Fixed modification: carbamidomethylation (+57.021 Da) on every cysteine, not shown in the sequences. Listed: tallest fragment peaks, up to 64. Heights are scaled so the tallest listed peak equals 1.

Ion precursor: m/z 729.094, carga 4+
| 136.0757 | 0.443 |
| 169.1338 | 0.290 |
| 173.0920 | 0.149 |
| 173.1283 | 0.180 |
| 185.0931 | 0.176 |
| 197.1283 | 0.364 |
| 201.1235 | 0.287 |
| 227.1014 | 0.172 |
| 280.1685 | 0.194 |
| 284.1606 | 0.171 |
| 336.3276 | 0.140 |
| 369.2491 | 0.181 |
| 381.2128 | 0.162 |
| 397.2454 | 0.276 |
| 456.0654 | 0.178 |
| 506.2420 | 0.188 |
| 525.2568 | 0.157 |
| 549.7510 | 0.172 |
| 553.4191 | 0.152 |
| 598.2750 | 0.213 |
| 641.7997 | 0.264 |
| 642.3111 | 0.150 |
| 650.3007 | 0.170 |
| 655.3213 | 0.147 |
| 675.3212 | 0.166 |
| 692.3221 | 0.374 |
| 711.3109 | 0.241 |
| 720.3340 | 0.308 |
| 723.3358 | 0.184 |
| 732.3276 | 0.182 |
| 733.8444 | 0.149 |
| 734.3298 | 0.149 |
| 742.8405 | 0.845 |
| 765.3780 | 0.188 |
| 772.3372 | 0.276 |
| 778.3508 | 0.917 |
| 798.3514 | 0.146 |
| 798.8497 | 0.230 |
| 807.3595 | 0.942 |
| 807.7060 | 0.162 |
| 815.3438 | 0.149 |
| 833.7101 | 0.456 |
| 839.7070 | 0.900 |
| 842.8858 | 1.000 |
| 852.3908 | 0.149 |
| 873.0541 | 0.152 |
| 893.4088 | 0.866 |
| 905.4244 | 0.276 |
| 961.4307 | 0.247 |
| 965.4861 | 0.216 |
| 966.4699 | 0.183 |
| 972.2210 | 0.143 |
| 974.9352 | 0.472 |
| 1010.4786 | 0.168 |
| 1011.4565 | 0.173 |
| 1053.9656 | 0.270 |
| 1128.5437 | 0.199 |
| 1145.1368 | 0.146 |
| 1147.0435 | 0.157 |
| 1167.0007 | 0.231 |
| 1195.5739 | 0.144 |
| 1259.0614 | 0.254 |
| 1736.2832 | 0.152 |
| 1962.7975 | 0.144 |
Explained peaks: 842.8858 -> y16^2; 807.3595 -> y15^2; 778.3508 -> y22^3; 839.7070 -> y24^3; 893.4088 -> y17^2; 742.8405 -> y14^2; 974.9352 -> y18^2; 136.0757 -> Imm-Y; 692.3221 -> y13^2; 197.1283 -> int(PV); 169.1338 -> int(PV-CO); 201.1235 -> b2; 397.2454 -> b4; 1053.9656 -> y20^2; 641.7997 -> y12^2; 1259.0614 -> y24^2; 961.4307 -> y9; 1167.0007 -> y22^2; 798.8497 -> y15-NH3^2; 965.4861 -> b10; 598.2750 -> y11^2; 1128.5437 -> b11; 280.1685 -> b3-H2O; 369.2491 -> a4; 173.1283 -> a2; 185.0931 -> int(SP); 227.1014 -> int(PE); 549.7510 -> y10^2; 284.1606 -> int(SPV); 650.3007 -> y18^3; 381.2128 -> y3; 525.2568 -> y5; 173.0920 -> int(TA); 734.3298 -> y14-NH3^2; 733.8444 -> y14-H2O^2; 798.3514 -> y15-H2O^2
Interpretation: ISPVPSPESAYTAETTSPHPSHDGSSFK
ID confidence: 99%
PTMs: none | Elemental formula: C127H189N33O46 | Precursor neutral mass: 2912.347 Da

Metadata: Sample conditions: run type: standard. MS2 fragmentation method: HCD. Source: synthetic peptides.